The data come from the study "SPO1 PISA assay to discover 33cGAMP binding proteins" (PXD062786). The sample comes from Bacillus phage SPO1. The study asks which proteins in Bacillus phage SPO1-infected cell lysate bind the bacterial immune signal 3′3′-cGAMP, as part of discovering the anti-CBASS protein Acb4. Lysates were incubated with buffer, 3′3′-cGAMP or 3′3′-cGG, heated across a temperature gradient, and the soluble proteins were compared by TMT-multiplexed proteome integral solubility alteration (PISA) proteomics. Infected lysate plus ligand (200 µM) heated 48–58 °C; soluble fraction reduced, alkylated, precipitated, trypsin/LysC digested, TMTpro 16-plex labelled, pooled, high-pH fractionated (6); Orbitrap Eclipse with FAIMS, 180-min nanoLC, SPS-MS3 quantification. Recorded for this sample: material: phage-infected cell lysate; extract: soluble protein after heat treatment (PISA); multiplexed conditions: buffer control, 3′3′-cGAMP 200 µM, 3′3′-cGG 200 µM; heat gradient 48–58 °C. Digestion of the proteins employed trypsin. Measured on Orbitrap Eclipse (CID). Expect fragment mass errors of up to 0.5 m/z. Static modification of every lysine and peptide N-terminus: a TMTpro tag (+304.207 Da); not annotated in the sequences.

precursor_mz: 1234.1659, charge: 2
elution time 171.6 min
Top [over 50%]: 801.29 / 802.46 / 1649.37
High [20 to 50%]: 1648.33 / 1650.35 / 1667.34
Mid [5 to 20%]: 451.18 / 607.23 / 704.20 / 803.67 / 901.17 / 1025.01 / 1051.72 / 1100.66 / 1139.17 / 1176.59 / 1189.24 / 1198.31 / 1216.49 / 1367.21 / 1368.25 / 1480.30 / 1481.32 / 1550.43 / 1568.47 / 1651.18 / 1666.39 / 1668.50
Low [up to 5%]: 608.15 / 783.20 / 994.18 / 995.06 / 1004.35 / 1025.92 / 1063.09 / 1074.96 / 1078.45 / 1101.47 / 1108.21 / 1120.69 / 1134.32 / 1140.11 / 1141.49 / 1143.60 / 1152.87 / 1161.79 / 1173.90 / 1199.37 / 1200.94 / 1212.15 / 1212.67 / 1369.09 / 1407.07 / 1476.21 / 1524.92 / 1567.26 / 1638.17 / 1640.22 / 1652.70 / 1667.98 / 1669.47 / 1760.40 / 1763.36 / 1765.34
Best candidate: AEEEFDLNDLSVPPGVK
Conf.: good
Elemental formula: C98[13C]14H177N21[15N]4O36
Monoisotopic mass: 2466.3139 Da
Precursor mass error: +1.3 ppm
Matched intensity: 38%
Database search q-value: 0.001
Neutral mass: 2466.317 Da
Identified fragments: 451.18 is y1 +K, 607.23 is y3 +GV, 704.20 is y4 +P, 801.29 is y5 +P, 1100.66 is y8 +LSV, 1367.21 is b9, 1480.30 is b10 +L, 1666.39 is b12 +SV, 783.20 is y5-H2O, 1198.31 is y9-NH3, 1550.43 is b11-NH3, 802.46 is y5 isotope, 1101.47 is y8 isotope, 1199.37 is y9-NH3 isotope